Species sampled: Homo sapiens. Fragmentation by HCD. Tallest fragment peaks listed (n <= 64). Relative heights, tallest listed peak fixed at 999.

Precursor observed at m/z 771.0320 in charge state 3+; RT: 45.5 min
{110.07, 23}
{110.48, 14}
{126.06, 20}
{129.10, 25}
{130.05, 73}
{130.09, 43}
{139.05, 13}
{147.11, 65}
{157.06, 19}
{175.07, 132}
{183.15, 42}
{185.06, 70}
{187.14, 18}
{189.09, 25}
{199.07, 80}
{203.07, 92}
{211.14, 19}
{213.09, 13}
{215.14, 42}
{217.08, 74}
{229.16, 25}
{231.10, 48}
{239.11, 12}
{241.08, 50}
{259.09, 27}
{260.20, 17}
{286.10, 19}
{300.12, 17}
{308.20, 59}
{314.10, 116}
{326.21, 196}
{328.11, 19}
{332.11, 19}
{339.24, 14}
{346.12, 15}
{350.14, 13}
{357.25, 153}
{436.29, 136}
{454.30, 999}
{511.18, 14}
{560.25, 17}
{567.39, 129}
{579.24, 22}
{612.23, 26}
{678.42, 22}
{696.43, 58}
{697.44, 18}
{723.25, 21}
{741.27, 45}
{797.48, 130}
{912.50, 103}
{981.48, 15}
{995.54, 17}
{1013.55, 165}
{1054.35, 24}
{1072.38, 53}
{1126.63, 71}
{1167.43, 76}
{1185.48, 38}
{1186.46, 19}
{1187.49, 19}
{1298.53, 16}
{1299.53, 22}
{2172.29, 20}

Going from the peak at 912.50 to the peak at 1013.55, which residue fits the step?
With a residue mass of 101.05, threonine (T) matches the gap of 101.05.

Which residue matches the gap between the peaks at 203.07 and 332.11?
The residue mass of glutamate (E) is 129.04, which matches the gap of 129.04.

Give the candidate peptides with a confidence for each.
* DSEEDEEHTIITDTELPPLK	confident

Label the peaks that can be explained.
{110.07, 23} imm(H)
{110.48, 14} ?
{126.06, 20} ?
{129.10, 25} y1-H2O+
{130.05, 73} ?
{130.09, 43} y1-NH3+
{139.05, 13} ?
{147.11, 65} y1+
{157.06, 19} ?
{175.07, 132} a2+
{183.15, 42} internal LP-CO
{185.06, 70} b2-H2O+
{187.14, 18} internal TI-CO
{189.09, 25} internal SE-CO
{199.07, 80} internal SE-H2O
{203.07, 92} b2+
{211.14, 19} internal LP
{213.09, 13} internal TE-H2O
{215.14, 42} internal TI
{217.08, 74} internal SE
{229.16, 25} ?
{231.10, 48} internal TE
{239.11, 12} internal HT
{241.08, 50} internal EE-H2O
{259.09, 27} internal EE
{260.20, 17} y2+
{286.10, 19} ?
{300.12, 17} ?
{308.20, 59} internal LPP
{314.10, 116} b3-H2O+
{326.21, 196} ?
{328.11, 19} internal SEE-H2O
{332.11, 19} b3+
{339.24, 14} y3-H2O+
{346.12, 15} internal SEE
{350.14, 13} ?
{357.25, 153} y3+
{436.29, 136} y4-H2O+
{454.30, 999} y4+
{511.18, 14} internal DEEH
{560.25, 17} ?
{567.39, 129} y5+
{579.24, 22} ?
{612.23, 26} ?
{678.42, 22} y6-H2O+
{696.43, 58} y6+
{697.44, 18} ?
{723.25, 21} ?
{741.27, 45} ?
{797.48, 130} y7+
{912.50, 103} y8+
{981.48, 15} y17-H2O++
{995.54, 17} y9-H2O+
{1013.55, 165} y9+
{1054.35, 24} b9-H2O+
{1072.38, 53} b9+
{1126.63, 71} y10+
{1167.43, 76} b10-H2O+
{1185.48, 38} ?
{1186.46, 19} ?
{1187.49, 19} ?
{1298.53, 16} b11+
{1299.53, 22} b11+ isotope
{2172.29, 20} ?

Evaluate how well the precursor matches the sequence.
Theoretical m/z 771.0323; mass error -0.4 ppm.